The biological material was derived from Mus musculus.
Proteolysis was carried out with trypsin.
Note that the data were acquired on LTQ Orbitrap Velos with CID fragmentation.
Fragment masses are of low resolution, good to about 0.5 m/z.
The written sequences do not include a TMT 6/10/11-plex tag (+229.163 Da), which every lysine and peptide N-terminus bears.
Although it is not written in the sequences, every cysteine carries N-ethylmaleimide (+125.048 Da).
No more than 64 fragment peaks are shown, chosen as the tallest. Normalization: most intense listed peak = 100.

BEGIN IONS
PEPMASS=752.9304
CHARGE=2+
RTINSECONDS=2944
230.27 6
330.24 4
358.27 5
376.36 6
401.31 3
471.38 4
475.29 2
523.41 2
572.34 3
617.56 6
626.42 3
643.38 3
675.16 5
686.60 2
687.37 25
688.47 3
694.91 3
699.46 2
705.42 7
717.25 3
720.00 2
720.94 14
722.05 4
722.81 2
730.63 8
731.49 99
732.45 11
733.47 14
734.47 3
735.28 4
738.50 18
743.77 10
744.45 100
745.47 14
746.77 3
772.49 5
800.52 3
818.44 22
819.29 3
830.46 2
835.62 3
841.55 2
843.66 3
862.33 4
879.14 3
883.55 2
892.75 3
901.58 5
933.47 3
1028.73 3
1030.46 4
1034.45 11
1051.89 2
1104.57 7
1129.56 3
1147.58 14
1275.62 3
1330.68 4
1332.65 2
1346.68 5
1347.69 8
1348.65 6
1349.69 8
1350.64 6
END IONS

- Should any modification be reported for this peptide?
  No, none to report.

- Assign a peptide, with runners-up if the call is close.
  - QLTDLCTK 99%

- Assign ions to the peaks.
  330.24  a1
376.36  y1
471.38  b2
572.34  b3
687.37  b4
705.42  y3
743.77  parent-H2O++
772.49  a5
818.44  y4
819.29  y4 iso1
933.47  y5
1034.45  y6
1147.58  y7